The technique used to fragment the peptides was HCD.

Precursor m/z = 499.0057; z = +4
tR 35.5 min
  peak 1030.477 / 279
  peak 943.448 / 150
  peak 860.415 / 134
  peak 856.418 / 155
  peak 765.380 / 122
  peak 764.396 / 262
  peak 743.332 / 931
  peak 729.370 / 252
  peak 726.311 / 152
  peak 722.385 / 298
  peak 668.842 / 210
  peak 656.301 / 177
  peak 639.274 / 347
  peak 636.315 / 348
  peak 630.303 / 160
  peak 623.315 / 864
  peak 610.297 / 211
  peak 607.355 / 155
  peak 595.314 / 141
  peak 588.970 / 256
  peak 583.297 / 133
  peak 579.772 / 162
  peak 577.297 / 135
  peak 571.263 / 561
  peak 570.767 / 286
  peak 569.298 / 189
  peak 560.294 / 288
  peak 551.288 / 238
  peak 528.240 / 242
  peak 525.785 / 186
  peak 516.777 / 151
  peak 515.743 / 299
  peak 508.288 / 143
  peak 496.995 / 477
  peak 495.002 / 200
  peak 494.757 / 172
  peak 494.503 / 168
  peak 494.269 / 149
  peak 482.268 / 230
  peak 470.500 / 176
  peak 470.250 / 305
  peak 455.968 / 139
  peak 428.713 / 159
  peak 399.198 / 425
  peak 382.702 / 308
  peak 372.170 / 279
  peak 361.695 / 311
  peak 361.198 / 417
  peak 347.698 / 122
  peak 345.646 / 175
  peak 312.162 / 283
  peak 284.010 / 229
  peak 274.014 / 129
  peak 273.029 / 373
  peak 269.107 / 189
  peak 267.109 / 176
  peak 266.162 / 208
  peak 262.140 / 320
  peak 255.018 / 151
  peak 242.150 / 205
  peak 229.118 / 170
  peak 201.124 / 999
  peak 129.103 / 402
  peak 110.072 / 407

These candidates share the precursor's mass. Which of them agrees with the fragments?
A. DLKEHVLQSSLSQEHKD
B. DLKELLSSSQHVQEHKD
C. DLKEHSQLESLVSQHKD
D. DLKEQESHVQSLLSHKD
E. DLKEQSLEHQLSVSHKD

DLKEHVLQSSLSQEHKD, labeled A.

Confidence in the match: 99%
Fragment assignments: 110.072 is imm H | 201.124 is a2 | 229.118 is b2 | 242.150 is int. LQ | 262.140 is y2 | 266.162 is int. HK | 267.109 is int. EH | 312.162 is b5++ | 361.695 is b6++ | 372.170 is y6++ | 399.198 is y3 | 428.713 is y7++ | 470.250 is y16++++ | 470.500 is y16++++ iso1 | 482.268 is b8++ | 494.269 is int. KEHV | 494.503 is precursor-H2O++++ | 494.757 is precursor-H2O++++ iso1 | 508.288 is int. LKEH | 515.743 is y9++ | 516.777 is b9-H2O++ | 525.785 is b9++ | 528.240 is y4 | 560.294 is b10-H2O++ | 569.298 is b10++ | 570.767 is y10-H2O++ | 571.263 is y10-NH3++ | 579.772 is y10++ | 588.970 is y15+++ | 623.315 is b5 | 636.315 is y11++ | 639.274 is y5-NH3 | 656.301 is y5 | 722.385 is b6 | 726.311 is y6-NH3 | 743.332 is y6 | 856.418 is y7 | 943.448 is y8 | 1030.477 is y9